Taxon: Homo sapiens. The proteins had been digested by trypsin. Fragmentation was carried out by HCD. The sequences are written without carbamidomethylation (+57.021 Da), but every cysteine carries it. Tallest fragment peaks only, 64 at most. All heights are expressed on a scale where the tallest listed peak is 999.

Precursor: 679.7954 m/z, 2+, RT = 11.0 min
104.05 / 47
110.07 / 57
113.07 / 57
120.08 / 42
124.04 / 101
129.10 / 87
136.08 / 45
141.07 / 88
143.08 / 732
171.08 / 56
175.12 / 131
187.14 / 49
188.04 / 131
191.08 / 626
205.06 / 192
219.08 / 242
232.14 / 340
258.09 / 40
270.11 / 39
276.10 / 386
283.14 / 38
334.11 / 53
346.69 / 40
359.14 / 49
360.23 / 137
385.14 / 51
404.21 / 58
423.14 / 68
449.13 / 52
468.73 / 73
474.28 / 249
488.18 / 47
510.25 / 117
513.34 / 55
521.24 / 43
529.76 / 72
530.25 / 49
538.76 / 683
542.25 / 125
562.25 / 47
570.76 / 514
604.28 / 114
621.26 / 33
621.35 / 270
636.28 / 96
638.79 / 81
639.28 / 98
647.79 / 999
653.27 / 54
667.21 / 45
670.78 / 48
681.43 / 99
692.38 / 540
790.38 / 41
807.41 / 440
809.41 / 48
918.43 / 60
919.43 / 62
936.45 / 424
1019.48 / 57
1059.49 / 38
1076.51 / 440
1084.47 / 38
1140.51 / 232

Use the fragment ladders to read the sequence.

Precursor record: m/z 679.7954 | charge 2+ | neutral mass 1357.576 Da.

y-ion ladder, read starting at the C-terminus, from H2O plus a proton (19.018):
y1 175.12: +156.10 = R
y2 232.14: +57.02 = G
y3 360.23: +128.09 = K
y4 474.28: +114.05 = N
y5 621.35: +147.07 = F
y6 692.38: +71.03 = A
y7 807.41: +115.03 = D
y8 936.45: +129.04 = E
y10 1140.51: +204.06 = tentatively G + M(+15.99), order unknown
What is left from the last y ion to MH+: 218.07 = tentatively A + M(+15.99), or M + S, order unknown

Beginning at a proton (1.007), read the b ions from the N-terminus:
b2 219.08: +218.07 = tentatively A + M(+15.99), or M + S, order unknown
b3 276.10: +57.02 = G
b4 423.14: +147.04 = M(+15.99)
b6 667.21: +244.07 = tentatively D + E, or M(+15.99) + P, order unknown

These steps get as far as <gap 218.07>GM[Oxidation]EDAFNKGR, leaving the gaps open.

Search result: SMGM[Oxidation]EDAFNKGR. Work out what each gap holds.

218.07 = SM (calculated 218.073)
The peptide's calculated mass is 1357.575 Da.

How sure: secure
Matched peaks: y1 = 175.12, y2 = 232.14, y3 = 360.23, y4 = 474.28, y5 = 621.35, y6 = 692.38, y6++ = 346.69, y7 = 807.41, y7++ = 404.21, y8 = 936.45, y8++ = 468.73, y9++ = 542.25, y10 = 1140.51, y10++ = 570.76, y11++ = 636.28, b2 = 219.08, b3 = 276.10, b4 = 423.14, b6 = 667.21, y8-H2O = 918.43, y8-NH3 = 919.43, y9-CH4SO++ = 510.25, y10-CH4SO = 1076.51, y10-CH4SO++ = 538.76, y10-NH3++ = 562.25, y11-CH4SO++ = 604.28, b3-H2O = 258.09, b4-CH4SO = 359.14, b5-CH4SO = 488.18, a2 = 191.08, precursor-CH4SO++ = 647.79, precursor-H2O++ = 670.78, internal GM[Oxidation] = 205.06, internal GM[Oxidation]E = 334.11, internal GM[Oxidation]ED = 449.13, M immonium = 104.05, F immonium = 120.08